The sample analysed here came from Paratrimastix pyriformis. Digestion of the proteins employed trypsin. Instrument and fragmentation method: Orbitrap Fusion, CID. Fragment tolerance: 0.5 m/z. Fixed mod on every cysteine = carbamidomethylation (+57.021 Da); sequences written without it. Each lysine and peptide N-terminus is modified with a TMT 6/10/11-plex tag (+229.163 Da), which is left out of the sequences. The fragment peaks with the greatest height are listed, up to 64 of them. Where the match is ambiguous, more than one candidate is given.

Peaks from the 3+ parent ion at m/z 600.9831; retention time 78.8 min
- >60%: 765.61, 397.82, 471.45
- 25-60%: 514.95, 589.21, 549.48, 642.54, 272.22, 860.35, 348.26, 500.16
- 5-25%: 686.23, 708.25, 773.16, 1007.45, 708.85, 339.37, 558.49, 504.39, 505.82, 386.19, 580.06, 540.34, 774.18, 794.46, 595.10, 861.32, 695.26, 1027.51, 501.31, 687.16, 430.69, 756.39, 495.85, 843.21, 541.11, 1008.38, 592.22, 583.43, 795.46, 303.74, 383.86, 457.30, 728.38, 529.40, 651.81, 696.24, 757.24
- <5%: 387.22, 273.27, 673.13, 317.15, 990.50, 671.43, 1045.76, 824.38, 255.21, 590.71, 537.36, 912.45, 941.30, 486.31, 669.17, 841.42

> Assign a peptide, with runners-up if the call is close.
HAVSAVFSSWNNPR - 0.99

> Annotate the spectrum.
255.21 = y2-NH3, 272.22 = y2, 348.26 = b5++, 386.19 = y3, 397.82 = b6++, 430.69 = y7++, 471.45 = b7++, 500.16 = y4, 501.31 = y4 isotope, 504.39 = y8++, 505.82 = b8-H2O++, 514.95 = b8++, 537.36 = b3, 549.48 = b9-H2O++, 558.49 = b9++, 589.21 = y10++, 595.10 = prec-H2O+++, 642.54 = b10-H2O++, 686.23 = y5, 687.16 = y5 isotope, 695.26 = b5, 696.24 = b5 isotope, 708.25 = b11++, 756.39 = b12-H2O++ or y6-NH3, 765.61 = b12++, 794.46 = b6, 795.46 = b6 isotope, 860.35 = y7, 861.32 = y7 isotope, 1007.45 = y8, 1008.38 = y8 isotope

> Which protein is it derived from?
Pyruvate, phosphate dikinase (PPDK, A0SNX6), residues 200 to 213.

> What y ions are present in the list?
y2, y3, y4, y5, y7, y8 and y10.